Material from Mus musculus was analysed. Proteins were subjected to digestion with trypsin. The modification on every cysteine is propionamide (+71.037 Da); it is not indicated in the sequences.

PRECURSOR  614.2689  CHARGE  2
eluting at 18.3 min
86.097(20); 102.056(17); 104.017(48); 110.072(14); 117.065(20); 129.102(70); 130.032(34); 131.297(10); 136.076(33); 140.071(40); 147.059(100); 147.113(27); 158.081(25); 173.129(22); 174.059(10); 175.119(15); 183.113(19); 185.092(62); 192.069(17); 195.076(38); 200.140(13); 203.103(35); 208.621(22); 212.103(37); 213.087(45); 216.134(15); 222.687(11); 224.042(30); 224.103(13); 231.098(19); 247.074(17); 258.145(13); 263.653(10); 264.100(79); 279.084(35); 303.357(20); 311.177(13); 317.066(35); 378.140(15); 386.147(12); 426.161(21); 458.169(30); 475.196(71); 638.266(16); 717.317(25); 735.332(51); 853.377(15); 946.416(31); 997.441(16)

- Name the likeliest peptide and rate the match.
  {"ETGSSKYPNCA": 0.99}

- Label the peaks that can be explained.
  264.100 = y2; 378.140 = y3; 475.196 = y4; 638.266 = y5; 853.377 = y7; 997.441 = y9; 231.098 = b2; 458.169 = y4-NH3; 213.087 = b2-H2O; 735.332 = b7-H2O; 946.416 = b9-H2O; 102.056 = a1; 203.103 = a2; 386.147 = int(PNC); 136.076 = immonium Y

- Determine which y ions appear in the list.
  y2, y3, y4, y5, y7 and y9.

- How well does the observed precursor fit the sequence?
  From the calculated m/z, 614.2692, an error of -0.4 ppm follows.

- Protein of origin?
  Ribonuclease pancreatic (RNASE1, P61823, Bos taurus), residues 112 to 122.